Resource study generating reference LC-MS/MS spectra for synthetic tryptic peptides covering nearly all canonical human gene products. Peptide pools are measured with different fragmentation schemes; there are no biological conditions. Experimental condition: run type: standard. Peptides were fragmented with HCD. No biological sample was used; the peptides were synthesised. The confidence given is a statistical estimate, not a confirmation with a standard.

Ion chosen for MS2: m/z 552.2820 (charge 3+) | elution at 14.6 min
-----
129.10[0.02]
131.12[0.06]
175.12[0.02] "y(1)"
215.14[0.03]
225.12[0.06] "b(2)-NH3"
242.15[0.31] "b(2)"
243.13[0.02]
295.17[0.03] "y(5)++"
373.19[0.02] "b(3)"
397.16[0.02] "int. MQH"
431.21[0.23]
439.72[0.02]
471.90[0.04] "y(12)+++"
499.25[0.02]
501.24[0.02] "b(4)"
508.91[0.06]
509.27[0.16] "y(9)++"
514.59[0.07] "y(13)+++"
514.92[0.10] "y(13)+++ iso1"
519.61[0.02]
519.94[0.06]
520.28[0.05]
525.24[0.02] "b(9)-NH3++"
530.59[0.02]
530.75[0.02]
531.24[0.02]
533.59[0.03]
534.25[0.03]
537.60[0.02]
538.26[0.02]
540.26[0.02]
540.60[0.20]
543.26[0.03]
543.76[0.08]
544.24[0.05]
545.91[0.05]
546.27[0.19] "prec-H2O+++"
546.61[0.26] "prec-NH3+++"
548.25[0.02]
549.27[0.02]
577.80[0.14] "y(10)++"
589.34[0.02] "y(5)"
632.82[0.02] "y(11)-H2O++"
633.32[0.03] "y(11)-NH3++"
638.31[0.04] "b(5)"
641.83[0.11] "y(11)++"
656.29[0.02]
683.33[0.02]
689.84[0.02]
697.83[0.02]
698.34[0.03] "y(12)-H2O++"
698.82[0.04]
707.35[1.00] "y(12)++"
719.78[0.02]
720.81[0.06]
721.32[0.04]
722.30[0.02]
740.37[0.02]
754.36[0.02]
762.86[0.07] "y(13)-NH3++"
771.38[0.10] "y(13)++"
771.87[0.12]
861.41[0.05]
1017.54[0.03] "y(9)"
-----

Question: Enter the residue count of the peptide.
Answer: Peptide length = 14 residues.

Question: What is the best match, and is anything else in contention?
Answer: LQMQHPTTENTAKR 99%